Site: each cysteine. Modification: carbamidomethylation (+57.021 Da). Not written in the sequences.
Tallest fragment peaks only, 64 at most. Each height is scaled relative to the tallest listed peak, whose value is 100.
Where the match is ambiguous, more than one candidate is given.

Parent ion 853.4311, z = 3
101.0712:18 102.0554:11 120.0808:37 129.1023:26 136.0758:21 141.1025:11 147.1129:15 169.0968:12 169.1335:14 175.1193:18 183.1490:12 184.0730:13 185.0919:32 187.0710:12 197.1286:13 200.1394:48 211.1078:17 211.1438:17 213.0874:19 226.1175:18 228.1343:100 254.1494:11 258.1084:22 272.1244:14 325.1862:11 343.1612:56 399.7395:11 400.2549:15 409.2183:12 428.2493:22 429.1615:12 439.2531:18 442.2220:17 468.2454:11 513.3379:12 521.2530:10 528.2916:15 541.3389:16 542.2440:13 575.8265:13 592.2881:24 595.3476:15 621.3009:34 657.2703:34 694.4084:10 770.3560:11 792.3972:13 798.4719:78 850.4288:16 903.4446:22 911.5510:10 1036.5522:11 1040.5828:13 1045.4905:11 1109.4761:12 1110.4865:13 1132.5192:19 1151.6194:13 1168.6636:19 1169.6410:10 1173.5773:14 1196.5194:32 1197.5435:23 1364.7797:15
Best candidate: NLDVPLLDGVVQVSSDDSIAM(ox)AQR (90%)
Modified residues: oxidation on M21
Error: +0.8 ppm
Explained intensity: 38%
Backbone bonds with an ion: 10 of 23
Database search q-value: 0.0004
Taxon: Chlorella vulgaris
Observed mass: 2557.271 Da
Order not shown by the fragments: N1-L2, P5-V10, V11-V13, S15-D17, S18-I19, M21-Q23
Peak assignments:
- 101.0712: Imm-Q
- 175.1193: y1
- 200.1394: a2
- 211.1078: b2-NH3
- 228.1343: b2
- 272.1244: int DGV
- 343.1612: b3
- 439.2531: int PLLD
- 442.2220: b4
- 521.2530: y4
- 528.2916: y5-CH4SO
- 592.2881: y5
- 595.3476: int PLLDGV
- 792.3972: y7
- 1036.5522: b10
- 1045.4905: y10-CH4SO
- 1109.4761: y10
- 1110.4865: y10 13C
- 1132.5192: y11-CH4SO
- 1196.5194: y11

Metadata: Sample from Chlorella vulgaris. Experimental condition: material: whole cells; treatment: spark discharge; extract: pellet; time: directly processed. Digestion of the proteins employed trypsin. Peptides were fragmented with HCD and the spectra were recorded on Q Exactive.